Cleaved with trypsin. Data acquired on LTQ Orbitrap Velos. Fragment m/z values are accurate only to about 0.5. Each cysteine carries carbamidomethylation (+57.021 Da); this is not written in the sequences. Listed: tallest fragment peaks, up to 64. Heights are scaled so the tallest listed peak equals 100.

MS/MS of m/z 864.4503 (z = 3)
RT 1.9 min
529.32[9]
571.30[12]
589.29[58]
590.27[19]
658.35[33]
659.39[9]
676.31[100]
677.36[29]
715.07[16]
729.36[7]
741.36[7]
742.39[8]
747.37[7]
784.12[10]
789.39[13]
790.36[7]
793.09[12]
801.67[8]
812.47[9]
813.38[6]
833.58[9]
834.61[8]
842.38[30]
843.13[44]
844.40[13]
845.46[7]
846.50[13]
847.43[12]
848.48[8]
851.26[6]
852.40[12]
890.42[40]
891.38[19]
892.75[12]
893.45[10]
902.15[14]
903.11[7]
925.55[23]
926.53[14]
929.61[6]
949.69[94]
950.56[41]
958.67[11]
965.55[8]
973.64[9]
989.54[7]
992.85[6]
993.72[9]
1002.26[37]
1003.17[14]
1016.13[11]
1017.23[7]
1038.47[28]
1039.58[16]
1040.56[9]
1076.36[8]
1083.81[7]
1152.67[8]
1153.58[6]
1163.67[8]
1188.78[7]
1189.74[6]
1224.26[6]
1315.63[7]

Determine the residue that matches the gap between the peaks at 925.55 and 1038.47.
The distance between the peaks is 112.92, which fits the residue mass of leucine or isoleucine (L/I), 113.08.

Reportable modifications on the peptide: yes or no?
No, there is none to report.

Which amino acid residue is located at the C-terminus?
Glutamate [E].

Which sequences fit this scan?
LGVENDIALLNYLSSVTLSPTDKE
Posterior probability: 0.99
Lower-ranked matches: none

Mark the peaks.
y6: 676.31
b18-H2O(2+): 949.69
y5: 589.29
y8: 890.42
b19(2+): 1002.26
b12(2+): 658.35
y6 13C: 677.36
b10: 1038.47
b9: 925.55
y8 13C: 891.38
y5 13C: 590.27
b13(2+): 715.07
b10 13C: 1039.58
b9 13C: 926.53
b17(2+): 902.15
y7: 789.39
y5-H2O: 571.30
b15-H2O(2+): 793.09
b18(2+): 958.67
b8: 812.47
y18-H2O(2+): 973.64
y11: 1163.67
b7: 741.36
y9: 989.54
y7 13C: 790.36
b12: 1315.63
b8 13C: 813.38

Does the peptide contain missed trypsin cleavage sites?
The chain stayed uncut after K23, which makes 1.